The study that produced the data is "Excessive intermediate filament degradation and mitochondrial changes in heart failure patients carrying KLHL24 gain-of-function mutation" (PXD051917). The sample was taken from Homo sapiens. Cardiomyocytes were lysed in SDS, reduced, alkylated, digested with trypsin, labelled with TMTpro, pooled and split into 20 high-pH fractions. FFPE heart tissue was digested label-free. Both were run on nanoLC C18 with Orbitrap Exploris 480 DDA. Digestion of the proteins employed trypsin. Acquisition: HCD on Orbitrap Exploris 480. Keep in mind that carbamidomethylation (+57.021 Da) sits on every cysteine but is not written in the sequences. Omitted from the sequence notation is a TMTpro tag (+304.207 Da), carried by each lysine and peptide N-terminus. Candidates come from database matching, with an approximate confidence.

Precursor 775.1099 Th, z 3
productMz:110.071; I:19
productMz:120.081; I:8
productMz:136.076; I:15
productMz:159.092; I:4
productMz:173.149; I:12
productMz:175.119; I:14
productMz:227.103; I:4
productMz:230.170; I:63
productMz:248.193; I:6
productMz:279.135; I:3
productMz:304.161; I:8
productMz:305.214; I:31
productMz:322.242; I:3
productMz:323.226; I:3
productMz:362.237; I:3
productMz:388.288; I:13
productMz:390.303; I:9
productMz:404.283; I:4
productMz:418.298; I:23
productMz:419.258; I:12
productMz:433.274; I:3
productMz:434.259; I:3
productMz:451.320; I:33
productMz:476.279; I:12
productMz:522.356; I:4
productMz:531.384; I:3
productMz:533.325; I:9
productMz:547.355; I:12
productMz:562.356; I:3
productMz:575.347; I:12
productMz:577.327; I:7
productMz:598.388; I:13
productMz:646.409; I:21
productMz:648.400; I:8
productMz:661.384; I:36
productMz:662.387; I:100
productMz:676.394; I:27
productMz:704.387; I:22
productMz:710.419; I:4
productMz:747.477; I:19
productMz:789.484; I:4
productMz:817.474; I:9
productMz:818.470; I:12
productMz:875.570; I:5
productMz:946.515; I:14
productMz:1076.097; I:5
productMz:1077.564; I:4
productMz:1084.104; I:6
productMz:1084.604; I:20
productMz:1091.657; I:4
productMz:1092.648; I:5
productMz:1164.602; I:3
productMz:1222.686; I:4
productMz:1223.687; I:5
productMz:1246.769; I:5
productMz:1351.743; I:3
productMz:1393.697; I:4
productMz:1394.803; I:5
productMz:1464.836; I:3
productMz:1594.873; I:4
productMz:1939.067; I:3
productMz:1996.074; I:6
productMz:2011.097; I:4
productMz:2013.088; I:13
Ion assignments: 451.320 y1 +K, 598.388 y2 +F, 1246.769 y5 +SEK, 419.258 b1 +N, 476.279 b2 +G, 575.347 b3 +V, 704.387 b4 +E, 817.474 b5 +I, 946.515 b6 +E, 1077.564 b7 +M, 547.355 a3, 676.394 a4, 789.484 a5, 120.081 imm. F, 305.214 cleaved tag
Sequences that fit:
1. NGVEIEMSEKFK, 99%
Mods: only the fixed ones
Formula: C85[13C]21H174N18[15N]6O30S
Calculated monoisotopic mass: 2322.3075 Da
Intensity explained: 29%
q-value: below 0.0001
Protein: Titin (TTN, Q8WZ42)